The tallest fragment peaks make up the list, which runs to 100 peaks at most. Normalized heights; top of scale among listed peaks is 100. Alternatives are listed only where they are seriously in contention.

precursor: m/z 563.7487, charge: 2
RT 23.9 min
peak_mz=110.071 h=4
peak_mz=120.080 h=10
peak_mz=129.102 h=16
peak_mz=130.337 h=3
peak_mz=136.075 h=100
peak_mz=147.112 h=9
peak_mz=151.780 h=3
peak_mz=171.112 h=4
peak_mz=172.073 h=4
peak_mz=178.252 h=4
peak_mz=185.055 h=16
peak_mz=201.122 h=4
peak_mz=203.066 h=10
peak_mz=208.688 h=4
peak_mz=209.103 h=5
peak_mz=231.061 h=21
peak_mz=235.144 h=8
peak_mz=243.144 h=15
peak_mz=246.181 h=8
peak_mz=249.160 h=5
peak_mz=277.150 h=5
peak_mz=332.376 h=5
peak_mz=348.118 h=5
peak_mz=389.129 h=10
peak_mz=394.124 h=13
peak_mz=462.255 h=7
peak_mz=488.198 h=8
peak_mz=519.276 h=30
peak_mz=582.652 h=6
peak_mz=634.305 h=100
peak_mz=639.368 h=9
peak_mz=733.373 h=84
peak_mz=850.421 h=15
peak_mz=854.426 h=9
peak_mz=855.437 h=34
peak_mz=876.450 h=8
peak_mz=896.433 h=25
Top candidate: DDYVDGSEVK
Confidence in the match: 0.99
PTMs: none
Formula: C47H71N11O21
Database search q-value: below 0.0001
From protein: Phosphoribosylformylglycinamidine cyclo-ligase (purM, P67721)
Taxon: Staphylococcus aureus
Stretches of unproven order: S7-E8
Peak labels:
m/z 136.075: immonium Y
m/z 634.305: y6
m/z 733.373: y7
m/z 519.276: y5
m/z 896.433: y8
m/z 231.061: b2
m/z 129.102: y1-H2O
m/z 394.124: b3
m/z 389.129: int(DGSE)
m/z 203.066: a2
m/z 147.112: y1
m/z 246.181: y2
m/z 462.255: y4

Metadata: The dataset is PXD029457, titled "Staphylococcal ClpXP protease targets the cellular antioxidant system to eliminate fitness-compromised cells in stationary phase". Sampled organism(s): Staphylococcus aureus. Enzyme used for proteolysis: trypsin. Instrument: Orbitrap Fusion Lumos.